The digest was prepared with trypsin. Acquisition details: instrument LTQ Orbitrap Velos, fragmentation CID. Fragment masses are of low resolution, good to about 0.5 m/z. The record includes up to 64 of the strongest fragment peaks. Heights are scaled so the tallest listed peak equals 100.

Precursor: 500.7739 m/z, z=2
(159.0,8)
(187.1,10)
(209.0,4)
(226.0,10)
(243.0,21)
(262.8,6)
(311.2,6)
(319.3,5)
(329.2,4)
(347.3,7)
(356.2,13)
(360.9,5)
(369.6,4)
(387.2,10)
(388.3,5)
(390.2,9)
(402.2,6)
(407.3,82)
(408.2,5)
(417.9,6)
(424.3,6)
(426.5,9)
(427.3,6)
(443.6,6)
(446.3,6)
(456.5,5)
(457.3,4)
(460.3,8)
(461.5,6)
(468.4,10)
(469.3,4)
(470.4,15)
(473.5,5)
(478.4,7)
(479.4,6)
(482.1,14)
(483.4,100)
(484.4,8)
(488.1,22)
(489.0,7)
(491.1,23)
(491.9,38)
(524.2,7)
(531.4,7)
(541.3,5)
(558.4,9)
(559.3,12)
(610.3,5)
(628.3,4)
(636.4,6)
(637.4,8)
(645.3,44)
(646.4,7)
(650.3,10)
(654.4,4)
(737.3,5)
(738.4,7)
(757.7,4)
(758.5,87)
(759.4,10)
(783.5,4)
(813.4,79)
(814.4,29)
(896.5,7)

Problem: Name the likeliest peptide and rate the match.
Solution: NQINALEAK [near certain, 99%]

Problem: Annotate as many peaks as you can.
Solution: 347.3: y3, 460.3: y4, 531.4: y5, 645.3: y6, 758.5: y7, 243.0: b2, 356.2: b3, 541.3: b5, 654.4: b6, 783.5: b7, 329.2: y3-H2O, 226.0: b2-NH3, 524.2: b5-NH3, 637.4: b6-NH3, 491.9: p-H2O^2, 646.4: y6 M+1, 759.4: y7 M+1

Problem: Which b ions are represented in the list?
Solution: b2, b3, b5, b6 and b7.

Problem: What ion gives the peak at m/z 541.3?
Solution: m/z 541.3: b5, the first 5 residues (NQINA), charge 1+.

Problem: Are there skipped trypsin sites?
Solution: It has none.